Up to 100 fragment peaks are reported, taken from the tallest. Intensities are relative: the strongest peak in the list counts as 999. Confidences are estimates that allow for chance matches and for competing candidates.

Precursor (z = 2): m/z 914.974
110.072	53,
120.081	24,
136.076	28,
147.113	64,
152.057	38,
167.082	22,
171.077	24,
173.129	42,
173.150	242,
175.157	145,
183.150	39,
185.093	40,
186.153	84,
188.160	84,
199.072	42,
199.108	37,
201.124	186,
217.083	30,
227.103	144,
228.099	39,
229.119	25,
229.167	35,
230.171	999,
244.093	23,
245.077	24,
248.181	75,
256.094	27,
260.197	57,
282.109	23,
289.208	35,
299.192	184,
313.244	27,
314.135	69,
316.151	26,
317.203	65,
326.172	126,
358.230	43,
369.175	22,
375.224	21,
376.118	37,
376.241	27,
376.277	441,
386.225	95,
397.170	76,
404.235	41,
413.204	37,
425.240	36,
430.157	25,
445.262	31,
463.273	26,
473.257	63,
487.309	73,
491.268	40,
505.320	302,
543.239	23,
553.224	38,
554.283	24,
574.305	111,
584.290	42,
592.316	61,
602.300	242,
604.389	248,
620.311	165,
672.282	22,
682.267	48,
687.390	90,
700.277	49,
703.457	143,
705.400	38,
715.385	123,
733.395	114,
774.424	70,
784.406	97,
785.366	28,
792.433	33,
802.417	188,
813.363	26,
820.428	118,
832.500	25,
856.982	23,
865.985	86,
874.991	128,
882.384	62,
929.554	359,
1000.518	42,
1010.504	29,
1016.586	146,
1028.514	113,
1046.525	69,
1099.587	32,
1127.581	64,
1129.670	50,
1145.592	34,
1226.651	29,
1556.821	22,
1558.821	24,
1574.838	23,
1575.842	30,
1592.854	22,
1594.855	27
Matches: {"[TMT6plex]-S[Phospho]SSELSPEVVEK[TMT6plex]": "tentative, 50%", "[TMT6plex]-SSS[Phospho]ELSPEVVEK[TMT6plex]": "speculative, 35%", "[TMT6plex]-SS[Phospho]SELSPEVVEK[TMT6plex]": "speculative, 15%"}
Source protein: Serine/arginine repetitive matrix protein 2 (Srrm2, Q8BTI8)
Peak assignments (best match):
tag ion 230.171
internal SPE 314.135
internal PEV 326.172
a1 369.175
y1 376.277
b2-H3PO4 386.225
b1 397.170
internal SPEV 413.204
internal PEVV 425.240
b3-H3PO4 473.257
y2-H2O 487.309
y2 505.320
a3 543.239
b3-H2O 553.224
internal PEVVE 554.283
b4-H3PO4 602.300
y3 604.389
a4 672.282
b4-H2O 682.267
b4 700.277
y4 703.457
b5-H3PO4 715.385
a5 785.366
b6-H3PO4 802.417
b5 813.363
y5 832.500
precursor-H3PO4 2+ 865.985
b6-H2O 882.384
y6 929.554
y7 1016.586
b8-H3PO4 1028.514
b9-H3PO4 1127.581
y8 1129.670
b10-H3PO4 1226.651

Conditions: organism=Mus musculus. Experimental condition: strain: C57BL/6J; material: pancreatic islets.